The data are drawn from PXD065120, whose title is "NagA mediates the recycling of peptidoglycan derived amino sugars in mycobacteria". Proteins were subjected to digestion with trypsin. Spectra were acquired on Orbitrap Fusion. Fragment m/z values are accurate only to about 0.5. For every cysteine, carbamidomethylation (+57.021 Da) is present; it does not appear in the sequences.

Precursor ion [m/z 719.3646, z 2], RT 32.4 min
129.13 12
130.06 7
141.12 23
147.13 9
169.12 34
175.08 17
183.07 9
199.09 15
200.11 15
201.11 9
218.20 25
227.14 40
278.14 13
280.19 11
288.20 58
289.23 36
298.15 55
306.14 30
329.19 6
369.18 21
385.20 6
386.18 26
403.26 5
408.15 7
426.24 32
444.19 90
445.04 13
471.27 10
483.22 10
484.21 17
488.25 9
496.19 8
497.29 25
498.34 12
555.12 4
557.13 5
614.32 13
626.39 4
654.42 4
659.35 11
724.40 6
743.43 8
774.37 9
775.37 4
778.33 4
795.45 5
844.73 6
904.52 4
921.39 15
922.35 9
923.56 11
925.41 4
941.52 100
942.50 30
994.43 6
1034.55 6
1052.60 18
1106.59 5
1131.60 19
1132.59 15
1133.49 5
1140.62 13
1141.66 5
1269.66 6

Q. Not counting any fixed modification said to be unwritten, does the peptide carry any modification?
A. None.

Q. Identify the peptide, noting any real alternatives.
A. APEAQPTEGLPEAK
Confidence in the match: very strong, 99%

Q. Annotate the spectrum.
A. {"y1-18": 129.13, "a2": 141.12, "y1": 147.13, "b2": 169.12, "y2": 218.20, "b3-18": 280.19, "b3": 298.15, "y3-18": 329.19, "b4": 369.18, "y4-18": 426.24, "y4": 444.19, "y4 13C": 445.04, "y9(2+)": 471.27, "b5": 497.29, "y6": 614.32, "y12-18(2+)": 626.39, "y7": 743.43, "y9-18": 923.56, "y9": 941.52, "y9 13C": 942.50, "b10": 994.43, "y10-17": 1052.60, "y11": 1140.62, "y11 13C": 1141.66, "y12": 1269.66}

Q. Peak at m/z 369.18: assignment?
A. That's b4 at m/z 369.18, in other words the first 4 residues (APEA), charge 1+.

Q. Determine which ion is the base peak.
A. m/z 941.52 is due to y9, that is, the last 9 residues (PTEGLPEAK), charge 1+.

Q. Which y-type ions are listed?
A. y1, y2, y4, y6, y7, y9, y11 and y12.